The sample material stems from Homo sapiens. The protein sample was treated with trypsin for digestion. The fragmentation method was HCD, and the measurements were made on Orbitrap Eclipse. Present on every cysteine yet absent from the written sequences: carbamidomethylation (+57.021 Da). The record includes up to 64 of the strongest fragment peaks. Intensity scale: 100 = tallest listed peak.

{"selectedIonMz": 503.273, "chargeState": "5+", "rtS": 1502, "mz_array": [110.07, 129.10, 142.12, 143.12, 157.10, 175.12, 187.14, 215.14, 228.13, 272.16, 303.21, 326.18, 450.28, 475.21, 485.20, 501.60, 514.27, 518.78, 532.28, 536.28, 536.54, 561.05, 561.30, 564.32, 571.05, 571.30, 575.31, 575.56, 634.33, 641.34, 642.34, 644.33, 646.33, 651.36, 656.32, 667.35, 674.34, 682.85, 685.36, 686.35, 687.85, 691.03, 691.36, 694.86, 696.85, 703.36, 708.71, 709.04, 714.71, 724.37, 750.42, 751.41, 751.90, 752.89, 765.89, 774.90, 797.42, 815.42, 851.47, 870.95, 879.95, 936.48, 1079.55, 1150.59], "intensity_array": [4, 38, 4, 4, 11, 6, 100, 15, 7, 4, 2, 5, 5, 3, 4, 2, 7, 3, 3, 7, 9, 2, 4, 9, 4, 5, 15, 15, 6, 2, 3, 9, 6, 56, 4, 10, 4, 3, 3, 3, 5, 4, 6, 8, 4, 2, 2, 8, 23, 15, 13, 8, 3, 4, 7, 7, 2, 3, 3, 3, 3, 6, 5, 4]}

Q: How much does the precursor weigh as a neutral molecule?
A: The expression (m/z − 1.00728) × 5 evaluates to 2511.329 Da.

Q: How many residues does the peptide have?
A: Peptide length = 23 residues.

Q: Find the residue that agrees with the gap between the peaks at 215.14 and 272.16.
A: A difference of 57.02 is observed; it matches glycine (G), residue mass 57.02.

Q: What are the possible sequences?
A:
1. TIGVAAKNQQITHANNTVSNFKR (99%)

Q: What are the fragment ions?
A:
110.07,immonium H
129.10,internal-GV-CO
157.10,internal-GV
175.12,y1
187.14,a2
215.14,b2
228.13,internal-GVA
272.16,b3
303.21,y2
326.18,y5++
450.28,y3
564.32,y4
634.33,y5-NH3
644.33,y11++
651.36,y5
667.35,y17+++
691.03,y18+++
691.36,y18+++ isotope
694.86,y12++
714.71,y19+++
750.42,y6
815.42,y14++
851.47,y7
870.95,y15-NH3++
936.48,y16++
1079.55,y9
1150.59,y10

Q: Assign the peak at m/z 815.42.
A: m/z 815.42 is due to y14++, that is, the last 14 residues (QITHANNTVSNFKR), charge 2+.